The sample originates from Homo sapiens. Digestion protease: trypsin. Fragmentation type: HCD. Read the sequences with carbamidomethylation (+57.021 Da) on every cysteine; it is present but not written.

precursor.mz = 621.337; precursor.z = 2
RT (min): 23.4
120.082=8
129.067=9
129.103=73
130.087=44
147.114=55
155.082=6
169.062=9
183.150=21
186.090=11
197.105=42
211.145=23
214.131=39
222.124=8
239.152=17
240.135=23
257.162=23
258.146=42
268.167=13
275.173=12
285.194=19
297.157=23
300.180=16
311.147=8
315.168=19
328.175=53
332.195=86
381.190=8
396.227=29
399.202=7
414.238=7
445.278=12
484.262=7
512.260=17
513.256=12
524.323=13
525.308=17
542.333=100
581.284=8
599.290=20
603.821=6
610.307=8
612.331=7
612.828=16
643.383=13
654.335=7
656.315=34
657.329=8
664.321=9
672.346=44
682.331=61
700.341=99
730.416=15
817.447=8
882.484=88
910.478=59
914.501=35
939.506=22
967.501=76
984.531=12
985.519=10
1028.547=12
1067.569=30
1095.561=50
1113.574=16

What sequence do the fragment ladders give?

Charge 2+ and m/z 621.337 put the neutral mass of the precursor at 1240.659 Da.

From a start of water plus a proton (19.018), the y ions read from the C-terminal end:
y1 147.114: +128.096 = K
y2 275.173: +128.059 = Q
y3 332.195: +57.022 = G
y4 445.278: +113.083 = L/I
y5 542.333: +97.055 = P
y6 643.383: +101.050 = T
y7 730.416: +87.033 = S
y8 817.447: +87.031 = S
y9 914.501: +97.054 = P
y10 1028.547: +114.046 = N
Taking the last y ion from MH+ leaves 213.12 = a gap, perhaps G + R, or N + V

b-ion ladder, read starting at the N-terminus, from a single proton (1.007):
b2 214.131: +213.124 = a gap, perhaps G + R, or N + V
b3 328.175: +114.044 = N
b5 512.260: +184.085 = a gap, perhaps P + S
b6 599.290: +87.030 = S
b7 700.341: +101.051 = T
b9 910.478: +210.137 = a gap, perhaps L/I + P
b10 967.501: +57.023 = G
b11 1095.561: +128.060 = Q
From the final b ion to the full peptide (MH+, water subtracted): 128.10 = K

Reading, N- to C-terminus: [213.124]NPSSTPLGQK (unresolved stretches are given as masses). L is written for L/I.

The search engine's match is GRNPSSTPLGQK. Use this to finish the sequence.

The gap of 213.124 is GR, calculated 213.123.
Whole peptide: calculated 1240.652 Da, measured 1240.659.

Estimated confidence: 0.99
Fragment ions: 542.333 is y5; 700.341 is b7; 882.484 is a9; 332.195 is y3; 967.501 is b10; 129.103 is y1-H2O; 682.331 is b7-H2O; 910.478 is b9; 147.114 is y1; 328.175 is b3; 1095.561 is b11; 672.346 is a7; 130.087 is y1-NH3; 258.146 is y2-NH3; 197.105 is b2-NH3; 214.131 is b2; 914.501 is y9; 1067.569 is a11; 396.227 is internal PLGQ; 257.162 is y2-H2O; 211.145 is internal PL; 939.506 is a10; 183.150 is internal PL-CO; 599.290 is b6; 315.168 is y3-NH3; 525.308 is y5-NH3; 512.260 is b5; 300.180 is a3; 612.828 is precursor-NH3 2+; 730.416 is y7; 643.383 is y6; 268.167 is internal PLG; 1028.547 is y10; 275.173 is y2; 445.278 is y4; 186.090 is internal GQ; 311.147 is b3-NH3; 581.284 is b6-H2O; 817.447 is y8; 399.202 is b8 2+; 612.331 is precursor-H2O 2+